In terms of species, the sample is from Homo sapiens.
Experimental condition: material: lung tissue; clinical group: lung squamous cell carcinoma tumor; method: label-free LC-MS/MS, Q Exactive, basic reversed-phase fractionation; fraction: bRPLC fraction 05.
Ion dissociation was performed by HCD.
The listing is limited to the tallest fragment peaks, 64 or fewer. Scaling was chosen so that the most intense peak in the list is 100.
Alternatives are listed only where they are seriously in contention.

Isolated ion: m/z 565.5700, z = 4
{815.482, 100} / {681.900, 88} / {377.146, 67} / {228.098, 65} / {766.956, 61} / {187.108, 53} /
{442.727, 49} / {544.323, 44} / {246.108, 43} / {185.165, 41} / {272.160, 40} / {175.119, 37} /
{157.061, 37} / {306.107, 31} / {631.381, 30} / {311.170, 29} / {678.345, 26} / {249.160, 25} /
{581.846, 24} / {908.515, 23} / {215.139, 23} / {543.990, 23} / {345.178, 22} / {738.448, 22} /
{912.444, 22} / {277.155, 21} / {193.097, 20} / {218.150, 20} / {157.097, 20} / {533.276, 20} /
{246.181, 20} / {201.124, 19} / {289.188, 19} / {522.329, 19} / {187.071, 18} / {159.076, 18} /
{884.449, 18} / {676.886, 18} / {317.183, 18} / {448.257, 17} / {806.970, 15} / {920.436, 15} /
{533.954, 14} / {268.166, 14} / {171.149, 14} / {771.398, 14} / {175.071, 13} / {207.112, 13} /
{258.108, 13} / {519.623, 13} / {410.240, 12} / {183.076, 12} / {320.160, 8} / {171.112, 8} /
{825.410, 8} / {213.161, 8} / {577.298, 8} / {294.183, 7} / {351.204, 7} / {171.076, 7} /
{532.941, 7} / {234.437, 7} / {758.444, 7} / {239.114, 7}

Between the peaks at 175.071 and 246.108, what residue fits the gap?
The distance between the peaks is 71.037, which fits the residue mass of alanine (A), 71.037.

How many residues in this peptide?
It contains 22 residues.

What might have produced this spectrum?
SSAVVGEPGITVTHLAVNRVPR [99%]

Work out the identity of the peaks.
m/z 815.482: y15(2+)
m/z 681.900: y12(2+)
m/z 228.098: b3-H2O
m/z 766.956: y14(2+)
m/z 544.323: y15(3+) M+1
m/z 246.108: b3
m/z 272.160: int. GIT
m/z 175.119: y1
m/z 157.061: b2-H2O
m/z 631.381: y11(2+)
m/z 581.846: y10(2+)
m/z 908.515: y17(2+)
m/z 543.990: y15(3+)
m/z 345.178: b4
m/z 738.448: y13(2+)
m/z 317.183: a4
m/z 806.970: y15-NH3(2+)
m/z 268.166: int. PGI
m/z 175.071: b2
m/z 758.444: y14-NH3(2+)

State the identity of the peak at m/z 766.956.
Identity of m/z 766.956: y14(2+) - the last 14 residues (GITVTHLAVNRVPR), charge 2+.

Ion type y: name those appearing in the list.
y1, y10, y11, y12, y13, y14, y15 and y17.

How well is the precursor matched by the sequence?
Compared with the calculated m/z (565.5697), the error amounts to +0.6 ppm.